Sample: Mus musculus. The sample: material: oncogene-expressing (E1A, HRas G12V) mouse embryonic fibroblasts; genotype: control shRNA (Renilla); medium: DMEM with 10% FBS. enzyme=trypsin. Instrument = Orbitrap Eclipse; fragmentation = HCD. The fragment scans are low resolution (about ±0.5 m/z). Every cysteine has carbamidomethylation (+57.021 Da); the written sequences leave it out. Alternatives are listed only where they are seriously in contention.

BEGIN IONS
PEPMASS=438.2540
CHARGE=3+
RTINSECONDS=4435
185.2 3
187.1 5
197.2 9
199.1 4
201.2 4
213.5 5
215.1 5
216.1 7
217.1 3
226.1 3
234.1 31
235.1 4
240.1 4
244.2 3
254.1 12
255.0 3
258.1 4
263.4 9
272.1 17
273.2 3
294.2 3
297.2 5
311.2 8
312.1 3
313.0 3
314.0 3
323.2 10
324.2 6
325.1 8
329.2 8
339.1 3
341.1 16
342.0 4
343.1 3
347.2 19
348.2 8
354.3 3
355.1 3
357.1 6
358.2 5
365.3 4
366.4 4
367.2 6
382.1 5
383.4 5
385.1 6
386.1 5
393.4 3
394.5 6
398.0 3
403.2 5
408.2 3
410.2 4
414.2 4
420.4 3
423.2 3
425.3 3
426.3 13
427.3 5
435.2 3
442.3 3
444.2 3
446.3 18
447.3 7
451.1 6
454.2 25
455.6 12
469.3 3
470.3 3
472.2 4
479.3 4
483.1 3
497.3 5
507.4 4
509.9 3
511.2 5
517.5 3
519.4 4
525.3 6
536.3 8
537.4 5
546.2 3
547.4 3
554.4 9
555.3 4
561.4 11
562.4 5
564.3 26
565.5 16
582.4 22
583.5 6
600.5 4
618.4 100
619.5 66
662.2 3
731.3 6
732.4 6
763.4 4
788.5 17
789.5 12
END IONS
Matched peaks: 197.2 [b2+], 234.1 [y2+], 254.1 [b3+], 263.4 [b6++], 323.2 [b4-H2O+], 341.1 [b4+], 347.2 [y3+], 426.3 [a5+], 446.3 [y4+], 447.3 [y4+ isotope], 454.2 [b5+], 525.3 [b6+], 561.4 [y5+], 562.4 [y5+ isotope], 564.3 [b7-H2O+], 582.4 [b7+], 583.5 [b7+ isotope], 618.4 [y6+], 788.5 [y8+]
Assignment: PVGSLAGIGDVLSK
ID confidence: 0.99
Mods: none | Theoretical neutral mass: 1311.7398 Da | Share of listed intensity explained: 44% | Bonds covered: 11 of 13 | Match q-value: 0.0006 | Species: Mus musculus | Neutral mass: 1311.740 Da | Order not shown by the fragments: P1-V2, S13-K14